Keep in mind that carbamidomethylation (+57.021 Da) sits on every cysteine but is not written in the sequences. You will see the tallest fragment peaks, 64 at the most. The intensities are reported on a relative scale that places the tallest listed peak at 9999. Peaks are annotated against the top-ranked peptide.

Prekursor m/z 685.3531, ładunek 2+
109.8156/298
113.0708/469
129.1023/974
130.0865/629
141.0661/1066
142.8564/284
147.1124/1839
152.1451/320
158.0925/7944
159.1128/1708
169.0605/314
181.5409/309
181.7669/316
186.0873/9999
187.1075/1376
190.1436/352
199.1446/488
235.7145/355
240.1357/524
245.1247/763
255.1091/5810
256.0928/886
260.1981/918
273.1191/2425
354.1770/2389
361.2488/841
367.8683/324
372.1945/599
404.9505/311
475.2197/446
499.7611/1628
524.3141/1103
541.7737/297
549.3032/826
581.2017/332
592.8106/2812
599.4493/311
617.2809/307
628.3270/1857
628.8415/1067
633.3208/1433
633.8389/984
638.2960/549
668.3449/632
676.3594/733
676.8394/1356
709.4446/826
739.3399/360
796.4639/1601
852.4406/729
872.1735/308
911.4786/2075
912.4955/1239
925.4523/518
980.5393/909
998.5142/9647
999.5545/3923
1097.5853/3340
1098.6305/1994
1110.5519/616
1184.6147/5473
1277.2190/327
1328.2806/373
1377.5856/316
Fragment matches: 147.1124: y1, 260.1981: y2, 361.2488: y3, 524.3141: y4, 796.4639: y7, 911.4786: y8, 998.5142: y9, 499.7611: y9^2, 1097.5853: y10, 549.3032: y10^2, 1184.6147: y11, 592.8106: y11^2, 628.3270: y12^2, 186.0873: b2, 273.1191: b3, 372.1945: b4, 129.1023: y1-H2O, 130.0865: y1-NH3, 169.0605: b2-NH3, 255.1091: b3-H2O, 256.0928: b3-NH3, 354.1770: b4-H2O, 158.0925: a2, 245.1247: a3, 676.3594: precursor-H2O^2, 676.8394: precursor-NH3^2, 159.1128: int(SV-CO), 187.1075: int(SV)
Candidate: NASVSDSGKYTIK
Est. probability: 0.99
Other candidates: none
Mods: none | Elemental formula: C58H96N16O22 | Theoretical neutral mass: 1368.6885 Da | Mass error: +2.3 ppm | Share of listed intensity explained: 75% | Protein match: Titin (TTN, Q8WZ42) | Location: 34122-34134 | Species: Homo sapiens

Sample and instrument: organism=Homo sapiens. Protease for the digest: trypsin. Precursor fragmentation: HCD.